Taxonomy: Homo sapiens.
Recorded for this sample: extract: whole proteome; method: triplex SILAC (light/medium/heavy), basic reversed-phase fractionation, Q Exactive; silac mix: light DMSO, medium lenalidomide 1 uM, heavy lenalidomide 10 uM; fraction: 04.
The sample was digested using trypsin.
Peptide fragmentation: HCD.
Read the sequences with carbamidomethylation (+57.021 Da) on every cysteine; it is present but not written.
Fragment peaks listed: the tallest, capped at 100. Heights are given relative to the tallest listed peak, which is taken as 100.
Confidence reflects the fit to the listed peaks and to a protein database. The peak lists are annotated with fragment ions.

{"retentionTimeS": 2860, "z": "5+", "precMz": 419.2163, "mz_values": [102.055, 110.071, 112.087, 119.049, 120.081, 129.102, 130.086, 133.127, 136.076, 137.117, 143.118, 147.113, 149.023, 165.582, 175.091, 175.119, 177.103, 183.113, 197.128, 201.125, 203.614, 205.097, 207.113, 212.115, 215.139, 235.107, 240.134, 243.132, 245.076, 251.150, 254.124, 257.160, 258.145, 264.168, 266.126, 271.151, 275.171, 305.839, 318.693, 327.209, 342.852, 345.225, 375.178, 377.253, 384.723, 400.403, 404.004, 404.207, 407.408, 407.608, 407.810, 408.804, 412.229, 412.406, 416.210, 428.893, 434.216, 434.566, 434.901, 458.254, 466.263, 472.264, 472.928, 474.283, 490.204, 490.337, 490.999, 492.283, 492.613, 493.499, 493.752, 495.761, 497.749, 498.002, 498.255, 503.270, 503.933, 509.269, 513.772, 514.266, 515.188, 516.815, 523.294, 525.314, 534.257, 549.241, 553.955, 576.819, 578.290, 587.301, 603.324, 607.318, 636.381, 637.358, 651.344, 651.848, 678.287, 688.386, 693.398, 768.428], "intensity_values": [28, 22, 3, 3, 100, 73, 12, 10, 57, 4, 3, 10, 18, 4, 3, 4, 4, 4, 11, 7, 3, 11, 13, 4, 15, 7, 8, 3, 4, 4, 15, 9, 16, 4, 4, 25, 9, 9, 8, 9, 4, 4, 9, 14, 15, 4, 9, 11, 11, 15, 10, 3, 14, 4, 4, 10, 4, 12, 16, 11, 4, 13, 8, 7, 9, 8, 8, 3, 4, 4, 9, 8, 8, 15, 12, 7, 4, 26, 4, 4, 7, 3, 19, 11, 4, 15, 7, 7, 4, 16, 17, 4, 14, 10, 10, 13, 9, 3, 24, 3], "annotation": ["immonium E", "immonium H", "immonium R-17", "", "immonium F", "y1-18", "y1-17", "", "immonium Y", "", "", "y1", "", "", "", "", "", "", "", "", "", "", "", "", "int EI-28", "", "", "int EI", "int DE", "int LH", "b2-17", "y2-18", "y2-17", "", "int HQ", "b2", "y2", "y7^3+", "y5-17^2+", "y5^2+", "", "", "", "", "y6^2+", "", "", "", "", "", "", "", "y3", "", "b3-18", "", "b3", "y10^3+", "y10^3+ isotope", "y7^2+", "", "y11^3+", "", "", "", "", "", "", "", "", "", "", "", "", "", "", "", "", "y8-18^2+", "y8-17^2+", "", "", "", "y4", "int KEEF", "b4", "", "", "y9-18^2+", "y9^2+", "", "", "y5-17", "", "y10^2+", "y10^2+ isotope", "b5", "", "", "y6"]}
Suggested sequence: NRYDEIKEEFDKLHQK - 0.99
Explained intensity: 57%
Taxon: Homo sapiens
Residues the ladder does not order: N1-R2